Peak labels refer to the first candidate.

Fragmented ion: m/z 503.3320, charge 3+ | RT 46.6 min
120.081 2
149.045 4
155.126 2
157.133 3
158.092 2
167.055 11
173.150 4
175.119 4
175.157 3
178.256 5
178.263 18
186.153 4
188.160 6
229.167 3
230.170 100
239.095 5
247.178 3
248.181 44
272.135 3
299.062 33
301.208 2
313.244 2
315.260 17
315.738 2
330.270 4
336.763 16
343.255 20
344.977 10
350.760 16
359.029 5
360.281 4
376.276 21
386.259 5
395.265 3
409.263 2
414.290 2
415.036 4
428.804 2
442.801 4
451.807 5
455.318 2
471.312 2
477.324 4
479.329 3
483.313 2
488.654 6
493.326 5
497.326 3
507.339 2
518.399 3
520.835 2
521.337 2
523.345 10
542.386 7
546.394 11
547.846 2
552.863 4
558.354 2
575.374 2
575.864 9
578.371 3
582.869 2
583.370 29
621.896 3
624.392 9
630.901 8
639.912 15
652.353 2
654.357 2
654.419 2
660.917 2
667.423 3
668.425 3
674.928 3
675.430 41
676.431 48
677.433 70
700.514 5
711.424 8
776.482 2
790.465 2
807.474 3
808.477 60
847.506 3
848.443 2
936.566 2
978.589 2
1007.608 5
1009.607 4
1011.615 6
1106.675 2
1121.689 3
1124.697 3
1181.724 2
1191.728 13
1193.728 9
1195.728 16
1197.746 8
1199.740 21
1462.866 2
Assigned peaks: {"y1 +K[TMT6plex]": 376.276, "y2 +F": 523.345, "y3 +T": 624.392, "y4 +S": 711.424, "y5 +P": 808.477, "y6 2+ +K[TMT6plex]": 583.370, "b1 +[TMT6plex]-I": 343.255, "b2 +K[TMT6plex]": 700.514, "b2 2+": 350.760, "b4 2+ +PS": 442.801, "b5 2+ +T": 493.326, "y5-H2O": 790.465, "a1": 315.260, "p-H2O 3+": 497.326, "immonium F": 120.081, "whole tag": 230.170}
Interpretation: [TMT6plex]-IK[TMT6plex]PSTFK[TMT6plex] - firm
PTMs: a TMT 6/10/11-plex tag on the N-terminus, a TMT 6/10/11-plex tag on K2 and a TMT 6/10/11-plex tag on K7
Error: -0.0 ppm
Matched intensity: 34%
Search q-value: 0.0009
Protein: Zinc finger protein 638 isoform X7 (Znf638, A0A9J7H4C5)
Species: Cricetulus griseus
Order taken from the database: none

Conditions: Organism(s): Cricetulus griseus. Sample conditions: tmt channels: CHO-K1-IgG cells, CHL-YN-IgG cells, lung tissue (triplicates); fraction: 23. The proteins were cleaved with trypsin. MS2 spectra: HCD, acquired on Orbitrap Fusion Lumos.